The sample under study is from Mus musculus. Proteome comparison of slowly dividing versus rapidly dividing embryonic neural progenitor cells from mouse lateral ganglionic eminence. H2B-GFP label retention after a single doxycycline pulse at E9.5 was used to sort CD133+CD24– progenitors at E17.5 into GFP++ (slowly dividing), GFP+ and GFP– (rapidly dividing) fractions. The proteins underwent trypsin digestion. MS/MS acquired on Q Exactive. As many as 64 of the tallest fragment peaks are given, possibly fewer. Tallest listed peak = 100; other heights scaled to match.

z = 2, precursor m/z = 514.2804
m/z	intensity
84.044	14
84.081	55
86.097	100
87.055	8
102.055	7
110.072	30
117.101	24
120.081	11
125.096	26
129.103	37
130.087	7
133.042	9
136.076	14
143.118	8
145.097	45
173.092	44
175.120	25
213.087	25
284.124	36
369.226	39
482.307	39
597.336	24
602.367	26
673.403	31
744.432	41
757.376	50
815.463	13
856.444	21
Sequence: DPAAASVAAVR (prob. 99%)
Modifications: none
Molecular formula: C43H74N14O15
Monoisotopic mass: 1026.5458 Da
Source protein: Ubiquitin-conjugating enzyme E2 C (Ube2c, Q9D1C1)
Residues: 7-17
Residues the ladder does not order: D1-P2, S6-V10
Assignments:
84.044	14	?
84.081	55	?
86.097	100	?
87.055	8	?
102.055	7	?
110.072	30	?
117.101	24	?
120.081	11	?
125.096	26	?
129.103	37	?
130.087	7	?
133.042	9	?
136.076	14	?
143.118	8	?
145.097	45	?
173.092	44	?
175.120	25	y1
213.087	25	b2
284.124	36	b3
369.226	39	?
482.307	39	?
597.336	24	?
602.367	26	y6
673.403	31	y7
744.432	41	y8
757.376	50	?
815.463	13	y9
856.444	21	?